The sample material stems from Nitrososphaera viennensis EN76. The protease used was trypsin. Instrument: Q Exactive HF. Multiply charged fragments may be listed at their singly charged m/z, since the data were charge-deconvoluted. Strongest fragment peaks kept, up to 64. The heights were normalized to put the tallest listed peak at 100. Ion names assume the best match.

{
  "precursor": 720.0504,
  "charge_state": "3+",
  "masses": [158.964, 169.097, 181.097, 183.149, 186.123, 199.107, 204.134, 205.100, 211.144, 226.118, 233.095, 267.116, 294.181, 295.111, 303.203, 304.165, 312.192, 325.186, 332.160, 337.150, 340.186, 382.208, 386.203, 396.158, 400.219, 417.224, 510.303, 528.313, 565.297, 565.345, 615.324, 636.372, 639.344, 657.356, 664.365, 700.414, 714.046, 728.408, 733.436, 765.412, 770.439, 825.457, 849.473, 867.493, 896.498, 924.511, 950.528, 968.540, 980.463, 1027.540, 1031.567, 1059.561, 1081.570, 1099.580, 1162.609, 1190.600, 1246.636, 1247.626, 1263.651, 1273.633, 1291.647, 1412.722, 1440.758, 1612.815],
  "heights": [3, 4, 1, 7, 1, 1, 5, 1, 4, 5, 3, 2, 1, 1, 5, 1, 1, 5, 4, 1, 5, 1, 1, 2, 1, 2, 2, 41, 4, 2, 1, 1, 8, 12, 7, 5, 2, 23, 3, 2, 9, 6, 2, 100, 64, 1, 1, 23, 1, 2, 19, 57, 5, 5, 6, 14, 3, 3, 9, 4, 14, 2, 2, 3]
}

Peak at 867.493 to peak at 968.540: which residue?
The match is threonine (T): gap 101.047, residue mass 101.048.

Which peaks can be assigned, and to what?
* 204.13 = y2 +GK
* 303.20 = y3 +V
* 528.31 = y5 +PQ
* 657.36 = y6 +E
* 770.44 = y7 +I
* 867.49 = y8 +P
* 968.54 = y9 +T
* 1099.58 = y10 +M
* 417.22 = b3 +YPR
* 615.32 = b5 +PT
* 728.41 = b6 +L
* 825.46 = b7 +P
* 896.50 = b8 +A
* 1059.56 = b9 +Y
* 1190.60 = b10 +M
* 1291.65 = b11 +T
* 186.12 = y2-H2O
* 639.34 = y6-H2O
* 950.53 = y9-H2O
* 1081.57 = y10-H2O
* 1412.72 = y13-H2O
* 1273.63 = b11-H2O
* 1612.82 = b14-H2O
* 700.41 = a6
* 1031.57 = a9
* 1162.61 = a10
* 1263.65 = a11
* 714.05 = precursor-H2O 3+
* 169.10 = int(PA)
* 181.10 = int(PT-H2O)
* 183.15 = int(LP-CO)
* 199.11 = int(PT)
* 205.10 = int(MT-CO)
* 211.14 = int(LP)
* 226.12 = int(PQ)
* 233.10 = int(MT)
* 267.12 = int(YM-CO)
* 294.18 = int(PTL-H2O)
* 295.11 = int(YM)
* 312.19 = int(PTL)
* 325.19 = int(PQV)
* 332.16 = int(PAY)
* 340.19 = int(PIE)
* 382.21 = int(PQVG)
* 396.16 = int(YMT)
* 565.30 = int(PIEPQ)
* 565.35 = int(PRPTL)
* 664.37 = int(PIEPQV)

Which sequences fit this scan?
YPRPTLPAYMTPIEPQVGK
Conf.: near certain, 99%

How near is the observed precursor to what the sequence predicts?
Computed m/z 720.0504, giving +0.1 ppm error.

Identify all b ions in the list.
b3, b5, b6, b7, b8, b9, b10 and b11.